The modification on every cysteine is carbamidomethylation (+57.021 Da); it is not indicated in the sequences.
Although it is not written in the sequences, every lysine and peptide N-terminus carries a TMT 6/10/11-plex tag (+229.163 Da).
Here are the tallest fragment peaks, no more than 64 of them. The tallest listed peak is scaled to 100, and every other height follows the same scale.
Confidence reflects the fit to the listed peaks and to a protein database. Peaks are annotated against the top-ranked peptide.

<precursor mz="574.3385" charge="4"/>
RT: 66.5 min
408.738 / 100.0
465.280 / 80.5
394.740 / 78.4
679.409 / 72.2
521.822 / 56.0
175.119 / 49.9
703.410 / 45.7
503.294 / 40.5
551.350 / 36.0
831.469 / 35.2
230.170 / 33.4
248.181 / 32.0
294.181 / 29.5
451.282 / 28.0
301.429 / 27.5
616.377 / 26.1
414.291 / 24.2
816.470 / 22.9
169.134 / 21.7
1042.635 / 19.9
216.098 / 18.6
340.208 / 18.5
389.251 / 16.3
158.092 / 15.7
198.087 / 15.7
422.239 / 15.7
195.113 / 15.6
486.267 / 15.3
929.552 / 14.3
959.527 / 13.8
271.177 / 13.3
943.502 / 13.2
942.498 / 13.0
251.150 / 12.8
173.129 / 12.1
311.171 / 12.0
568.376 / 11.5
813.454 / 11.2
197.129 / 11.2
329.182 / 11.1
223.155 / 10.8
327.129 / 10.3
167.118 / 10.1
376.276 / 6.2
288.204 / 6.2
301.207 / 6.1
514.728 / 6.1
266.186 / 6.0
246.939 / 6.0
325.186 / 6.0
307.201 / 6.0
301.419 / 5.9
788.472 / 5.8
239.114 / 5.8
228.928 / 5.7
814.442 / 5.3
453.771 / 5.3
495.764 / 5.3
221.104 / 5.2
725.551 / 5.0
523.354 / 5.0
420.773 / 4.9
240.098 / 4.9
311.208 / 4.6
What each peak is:
m/z 408.738: b5 2+
m/z 465.280: b6 2+
m/z 679.409: b4
m/z 521.822: b7 2+
m/z 175.119: y1
m/z 703.410: y6
m/z 503.294: y4
m/z 551.350: b3
m/z 831.469: y7
m/z 230.170: whole tag
m/z 294.181: internal PPV
m/z 616.377: y5
m/z 414.291: b2
m/z 816.470: b5
m/z 169.134: internal PV-CO
m/z 1042.635: b7
m/z 216.098: internal QS
m/z 340.208: b4 2+
m/z 389.251: y3
m/z 158.092: y1-NH3
m/z 198.087: internal QS-H2O
m/z 422.239: internal PPVQ
m/z 195.113: internal PP
m/z 486.267: y4-NH3
m/z 929.552: b6
m/z 959.527: y8
m/z 271.177: y2-NH3
m/z 943.502: y8-NH3 13C
m/z 942.498: y8-NH3
m/z 251.150: internal IH
m/z 311.171: internal QSL-H2O
m/z 813.454: y7-H2O
m/z 197.129: internal PV
m/z 329.182: internal QSL
m/z 223.155: internal IH-CO
m/z 167.118: internal PP-CO
m/z 288.204: y2
m/z 301.207: b1
m/z 325.186: internal PVQ
m/z 788.472: a5
m/z 814.442: y7-NH3
m/z 523.354: a3
Sequence: AIHQHLLPPVQQSLNTLR
P(correct): 99%
Calculated monoisotopic mass: 2293.3222 Da; Neutral mass: 2293.325 Da; Residues whose order the peaks leave open: P8-V10

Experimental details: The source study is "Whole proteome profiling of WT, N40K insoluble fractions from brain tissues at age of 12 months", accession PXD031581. The biological material was derived from Mus musculus. Conditions of this sample: run type: fraction series; material: hippocampus; time: 12 months of age; extract: RIPA-insoluble fraction (8 M urea, 2% SDS); tmt mix: wild type and N40K transgenic; fraction: 25. Peptides were produced with trypsin as the protease. Run on Q Exactive HF, fragmented with HCD.